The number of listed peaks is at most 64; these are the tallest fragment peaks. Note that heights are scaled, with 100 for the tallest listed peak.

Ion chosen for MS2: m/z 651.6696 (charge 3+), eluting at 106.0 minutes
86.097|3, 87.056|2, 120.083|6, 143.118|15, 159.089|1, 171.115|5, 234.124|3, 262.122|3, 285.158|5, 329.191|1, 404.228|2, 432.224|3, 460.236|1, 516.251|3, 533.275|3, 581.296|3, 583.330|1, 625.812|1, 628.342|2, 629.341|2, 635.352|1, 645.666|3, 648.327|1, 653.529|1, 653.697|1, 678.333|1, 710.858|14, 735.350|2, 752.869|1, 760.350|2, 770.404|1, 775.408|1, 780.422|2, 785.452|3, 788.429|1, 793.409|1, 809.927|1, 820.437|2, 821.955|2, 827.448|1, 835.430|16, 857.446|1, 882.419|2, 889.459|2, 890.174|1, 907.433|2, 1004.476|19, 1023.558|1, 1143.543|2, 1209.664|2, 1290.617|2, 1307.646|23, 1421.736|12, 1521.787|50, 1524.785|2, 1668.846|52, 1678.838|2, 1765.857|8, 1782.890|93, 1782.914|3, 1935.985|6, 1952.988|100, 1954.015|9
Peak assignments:
329.191	y3+ +GPR
460.236	y4+ +M
760.350	y6+ +NW
907.433	y7+ +F
1004.476	y8+ +P
1307.646	y10+ +FR
710.858	y11++ +L
1521.787	y12+ +T
1668.846	y13+ +F
1782.890	y14+ +N
171.115	b2+ +GL
285.158	b3+ +N
432.224	b4+ +F
533.275	b5+ +T
793.409	b7+ +LF
1143.543	y9-NH3+
1290.617	y10-NH3+
752.869	y12-NH3++
1765.857	y14-NH3+
516.251	b5-NH3+
628.342	b6-H2O+
629.341	b6-NH3+
775.408	b7-H2O+
143.118	a2+
404.228	a4+
645.666	p-H2O+++
1952.988	p+
86.097	imm(L/I)
87.056	imm(N)
120.083	imm(F)
159.089	imm(W)
Ranking:
1) GLNFTLFRPFNWMGPR (0.99)
Molecular formula: C93H133N25O20S; Intensity explained: 82%; Bonds covered: 11 of 15; Observed mass: 1951.987 Da; Stretches of unproven order: G1-L2, N11-W12, G14-R16

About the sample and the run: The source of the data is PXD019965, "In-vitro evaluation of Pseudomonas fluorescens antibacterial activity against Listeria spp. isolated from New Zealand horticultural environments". The sample was prepared from Pseudomonas fluorescens. The sample: material: cells; medium: BHI broth; time: 24 h growth; extract: whole-cell lysate, tryptic digest. Enzyme: trypsin. The instrument used was TripleTOF 6600.